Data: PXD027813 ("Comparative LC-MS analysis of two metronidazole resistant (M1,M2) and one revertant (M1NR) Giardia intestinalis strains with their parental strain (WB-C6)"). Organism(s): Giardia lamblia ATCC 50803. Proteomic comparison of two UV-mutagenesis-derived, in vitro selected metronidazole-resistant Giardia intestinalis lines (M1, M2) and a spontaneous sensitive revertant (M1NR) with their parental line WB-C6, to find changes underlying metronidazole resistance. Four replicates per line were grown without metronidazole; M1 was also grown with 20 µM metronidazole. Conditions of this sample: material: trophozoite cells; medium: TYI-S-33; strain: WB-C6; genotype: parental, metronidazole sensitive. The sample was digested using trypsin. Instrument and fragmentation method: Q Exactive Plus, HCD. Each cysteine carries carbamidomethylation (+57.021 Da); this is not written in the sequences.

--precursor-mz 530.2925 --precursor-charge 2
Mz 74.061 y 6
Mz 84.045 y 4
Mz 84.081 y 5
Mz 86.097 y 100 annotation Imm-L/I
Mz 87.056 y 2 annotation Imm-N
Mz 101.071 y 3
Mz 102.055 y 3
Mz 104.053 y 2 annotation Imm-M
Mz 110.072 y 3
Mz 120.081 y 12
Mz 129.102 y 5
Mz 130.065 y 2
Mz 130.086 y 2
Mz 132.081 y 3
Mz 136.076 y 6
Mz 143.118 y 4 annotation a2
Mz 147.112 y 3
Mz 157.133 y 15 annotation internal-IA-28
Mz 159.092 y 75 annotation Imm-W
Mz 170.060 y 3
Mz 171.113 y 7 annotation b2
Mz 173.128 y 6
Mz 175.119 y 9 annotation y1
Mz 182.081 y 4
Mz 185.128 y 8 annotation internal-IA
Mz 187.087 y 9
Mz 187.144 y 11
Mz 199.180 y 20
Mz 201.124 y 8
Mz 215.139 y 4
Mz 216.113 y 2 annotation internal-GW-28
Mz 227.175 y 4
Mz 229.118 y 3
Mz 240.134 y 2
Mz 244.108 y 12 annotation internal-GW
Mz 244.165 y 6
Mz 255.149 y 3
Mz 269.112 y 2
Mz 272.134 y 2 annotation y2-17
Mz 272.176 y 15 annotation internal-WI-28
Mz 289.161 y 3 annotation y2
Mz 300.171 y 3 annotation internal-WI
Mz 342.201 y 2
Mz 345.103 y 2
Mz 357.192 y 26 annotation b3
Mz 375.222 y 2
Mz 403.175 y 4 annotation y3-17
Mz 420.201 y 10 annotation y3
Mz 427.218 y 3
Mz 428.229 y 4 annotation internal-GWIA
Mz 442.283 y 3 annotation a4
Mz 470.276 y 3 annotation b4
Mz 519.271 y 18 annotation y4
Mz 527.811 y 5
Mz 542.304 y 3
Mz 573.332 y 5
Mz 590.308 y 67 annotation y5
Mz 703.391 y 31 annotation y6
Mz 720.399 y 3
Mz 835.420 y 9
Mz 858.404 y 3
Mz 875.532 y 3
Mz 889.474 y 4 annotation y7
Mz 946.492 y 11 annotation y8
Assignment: LGWIAVMNR 99%
Calculated mass: 1058.5695 Da
Mass error: +0.9 ppm
Bond coverage: 8 of 8
From protein: Dynamin (GL50803_0014373, E2RU04)
Location: 243-251
Taxon: Giardia intestinalis
Residues the ladder does not order: none